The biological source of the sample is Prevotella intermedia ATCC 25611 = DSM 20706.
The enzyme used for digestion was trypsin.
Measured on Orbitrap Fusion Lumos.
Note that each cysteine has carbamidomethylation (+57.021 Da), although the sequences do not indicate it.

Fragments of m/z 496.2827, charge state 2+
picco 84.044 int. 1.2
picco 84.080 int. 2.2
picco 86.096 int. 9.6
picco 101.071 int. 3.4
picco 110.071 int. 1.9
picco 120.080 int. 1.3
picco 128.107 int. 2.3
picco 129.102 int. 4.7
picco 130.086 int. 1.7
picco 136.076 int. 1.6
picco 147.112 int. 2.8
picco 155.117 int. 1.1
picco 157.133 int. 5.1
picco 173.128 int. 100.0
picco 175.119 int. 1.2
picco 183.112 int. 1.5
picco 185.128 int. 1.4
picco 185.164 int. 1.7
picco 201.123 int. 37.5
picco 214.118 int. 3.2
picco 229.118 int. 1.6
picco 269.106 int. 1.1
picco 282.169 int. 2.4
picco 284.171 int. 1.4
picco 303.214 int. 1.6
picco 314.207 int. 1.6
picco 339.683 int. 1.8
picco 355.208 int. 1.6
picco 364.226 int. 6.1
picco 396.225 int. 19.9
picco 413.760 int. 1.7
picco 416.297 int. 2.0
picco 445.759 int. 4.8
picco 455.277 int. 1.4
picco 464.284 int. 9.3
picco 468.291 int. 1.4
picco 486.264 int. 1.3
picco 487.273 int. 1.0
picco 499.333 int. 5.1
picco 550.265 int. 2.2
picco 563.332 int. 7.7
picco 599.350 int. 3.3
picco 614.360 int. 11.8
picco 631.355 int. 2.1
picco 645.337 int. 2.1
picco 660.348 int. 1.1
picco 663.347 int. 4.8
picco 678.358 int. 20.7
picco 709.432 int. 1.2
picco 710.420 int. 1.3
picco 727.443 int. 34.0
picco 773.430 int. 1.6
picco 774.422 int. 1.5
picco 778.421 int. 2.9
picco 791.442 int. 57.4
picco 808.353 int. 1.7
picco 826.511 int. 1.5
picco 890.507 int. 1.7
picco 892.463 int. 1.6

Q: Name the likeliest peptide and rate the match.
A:
- TVLDM(ox)LRK	confident, 99%

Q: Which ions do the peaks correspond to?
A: immonium K-NH3 (84.080), immonium L/I (86.096), y1-H2O (129.102), y1-NH3 (130.086), y1 (147.112), a2 (173.128), b2-H2O (183.112), b2 (201.123), int. LD (229.118), y4++ (282.169), y2 (303.214), b3 (314.207), y5++ (339.683), y6-CH4SO++ (364.226), y6++ (396.225), y7-CH4SO++ (413.760), y3 (416.297), y7++ (445.759), parent-CH4SO++ (464.284), parent-H2O++ (487.273), y4-CH4SO (499.333), y4 (563.332), y5-CH4SO (614.360), y5-H2O (660.348), y5 (678.358), y6-CH4SO (727.443), y6-H2O (773.430), y6-NH3 (774.422), y6 (791.442), y7-CH4SO (826.511), y7 (890.507)

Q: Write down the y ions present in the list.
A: y1, y2, y3, y4, y5, y6 and y7.